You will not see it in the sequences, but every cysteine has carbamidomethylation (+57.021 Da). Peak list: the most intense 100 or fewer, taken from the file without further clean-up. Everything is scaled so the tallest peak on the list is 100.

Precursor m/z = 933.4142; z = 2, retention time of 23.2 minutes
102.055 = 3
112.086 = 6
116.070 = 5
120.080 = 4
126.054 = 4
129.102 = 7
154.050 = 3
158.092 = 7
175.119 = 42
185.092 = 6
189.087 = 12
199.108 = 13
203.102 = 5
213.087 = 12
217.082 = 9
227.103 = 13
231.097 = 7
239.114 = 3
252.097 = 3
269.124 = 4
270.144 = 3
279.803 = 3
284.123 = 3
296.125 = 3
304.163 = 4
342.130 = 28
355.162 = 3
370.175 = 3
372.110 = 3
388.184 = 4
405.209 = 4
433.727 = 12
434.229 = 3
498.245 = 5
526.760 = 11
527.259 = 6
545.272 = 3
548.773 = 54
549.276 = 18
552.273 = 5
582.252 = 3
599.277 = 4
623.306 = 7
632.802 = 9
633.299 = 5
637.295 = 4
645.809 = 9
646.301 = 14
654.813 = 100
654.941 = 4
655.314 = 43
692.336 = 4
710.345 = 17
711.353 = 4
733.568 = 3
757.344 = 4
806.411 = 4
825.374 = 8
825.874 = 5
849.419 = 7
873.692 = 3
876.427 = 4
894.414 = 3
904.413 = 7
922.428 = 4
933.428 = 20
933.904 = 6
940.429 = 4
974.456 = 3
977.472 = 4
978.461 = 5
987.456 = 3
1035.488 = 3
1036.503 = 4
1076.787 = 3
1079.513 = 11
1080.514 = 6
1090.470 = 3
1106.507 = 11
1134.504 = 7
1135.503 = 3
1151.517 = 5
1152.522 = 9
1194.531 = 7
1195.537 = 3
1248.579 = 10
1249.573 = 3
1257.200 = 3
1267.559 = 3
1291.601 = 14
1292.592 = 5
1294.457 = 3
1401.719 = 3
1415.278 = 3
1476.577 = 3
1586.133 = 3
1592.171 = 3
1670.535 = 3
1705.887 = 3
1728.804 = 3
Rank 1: SEPEDPDTERSAFTER
Match probability: 99%
Close rivals: n/a
PTMs: none; Chemical formula: C76H116N22O33; Precursor error: +3.4 ppm; Measured neutral mass: 1864.814 Da; Residues whose order the peaks leave open: S1-E2, P3-D5, P6-D7, E9-R10
Fragment annotation: E immonium 102.055 | R-NH3 immonium 112.086 | F immonium 120.080 | y1-NH3+ 158.092 | y1+ 175.119 | internal DP-CO 185.092 | a2+ 189.087 | internal EP-CO 199.108 | internal TE-CO 203.102 | internal DP 213.087 | b2+ 217.082 | internal EP 227.103 | internal TE 231.097 | b3-H2O+ 296.125 | y2+ 304.163 | internal PED 342.130 | y3-NH3+ 388.184 | y3+ 405.209 | y8++ 498.245 | y9++ 548.773 | y9++ iso1 549.276 | y4+ 552.273 | internal PDTER 599.277 | y5+ 623.306 | y11-H2O++ 645.809 | y11-NH3++ 646.301 | y11++ 654.813 | y11++ iso1 655.314 | y6-H2O+ 692.336 | y6+ 710.345 | y6+ iso1 711.353 | y14++ 825.374 | y14++ iso1 825.874 | y7-NH3+ 849.419 | y8-H2O+ 977.472 | y8-NH3+ 978.461 | y9-NH3+ 1079.513 | y9-NH3+ iso1 1080.514 | y10-NH3+ 1194.531 | y10-NH3+ iso1 1195.537 | y11-NH3+ 1291.601

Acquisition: Sample conditions: run type: standard. The peptide ions were fragmented by HCD. Material: synthetic peptides.